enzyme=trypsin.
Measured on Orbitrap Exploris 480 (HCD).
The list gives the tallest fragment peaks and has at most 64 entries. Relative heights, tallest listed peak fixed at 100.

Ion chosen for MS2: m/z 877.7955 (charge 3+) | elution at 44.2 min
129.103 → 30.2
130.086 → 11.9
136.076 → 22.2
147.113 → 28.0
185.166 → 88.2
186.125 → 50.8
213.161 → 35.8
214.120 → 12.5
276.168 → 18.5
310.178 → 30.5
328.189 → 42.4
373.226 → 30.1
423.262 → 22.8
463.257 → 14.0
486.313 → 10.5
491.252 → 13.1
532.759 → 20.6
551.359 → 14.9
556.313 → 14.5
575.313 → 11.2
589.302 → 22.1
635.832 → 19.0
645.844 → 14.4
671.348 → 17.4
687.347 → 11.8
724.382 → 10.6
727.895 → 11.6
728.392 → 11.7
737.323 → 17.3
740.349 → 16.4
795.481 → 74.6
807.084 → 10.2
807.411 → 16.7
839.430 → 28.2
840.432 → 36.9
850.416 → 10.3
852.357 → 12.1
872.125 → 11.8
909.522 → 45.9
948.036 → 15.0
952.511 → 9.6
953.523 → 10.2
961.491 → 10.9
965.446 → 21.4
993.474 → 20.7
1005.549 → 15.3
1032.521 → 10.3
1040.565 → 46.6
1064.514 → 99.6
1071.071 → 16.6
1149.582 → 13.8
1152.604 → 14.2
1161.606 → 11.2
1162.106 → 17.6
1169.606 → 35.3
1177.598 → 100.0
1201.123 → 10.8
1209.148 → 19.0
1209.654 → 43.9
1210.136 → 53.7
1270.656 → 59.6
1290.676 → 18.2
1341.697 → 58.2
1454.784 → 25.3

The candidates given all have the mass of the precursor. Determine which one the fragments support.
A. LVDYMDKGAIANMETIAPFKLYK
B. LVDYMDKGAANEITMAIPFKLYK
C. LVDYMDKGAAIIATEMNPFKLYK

Answer: C
Counting the matched b and y ions gives 19 for A, 17 for B and 30 for C.

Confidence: very strong, 99%
Peak identities:
1177.598	b11
1064.514	b10
185.166	a2
795.481	y6
1270.656	y10
1341.697	y11
186.125	int KG
1040.565	y8
909.522	y7
328.189	b3
213.161	b2
1169.606	y9
310.178	y2
129.103	y1-H2O
373.226	int PFK
147.113	y1
1454.784	y12
423.262	y3
136.076	imm Y
589.302	b11²⁺
993.474	b9
532.759	b10²⁺
635.832	y10²⁺
1290.676	b12
1162.106	b21²⁺ M+1
671.348	y11²⁺
737.323	b6
1071.071	y19²⁺
1005.549	y18²⁺
948.036	y17²⁺
551.359	y4
645.844	b12²⁺
1152.604	y20²⁺
463.257	a4
491.252	b4
130.086	y1-NH3
872.125	prec-NH3³⁺
728.392	y12²⁺ M+1
727.895	y12²⁺
1161.606	b21²⁺
1201.123	y21-H2O²⁺
486.313	int PFKL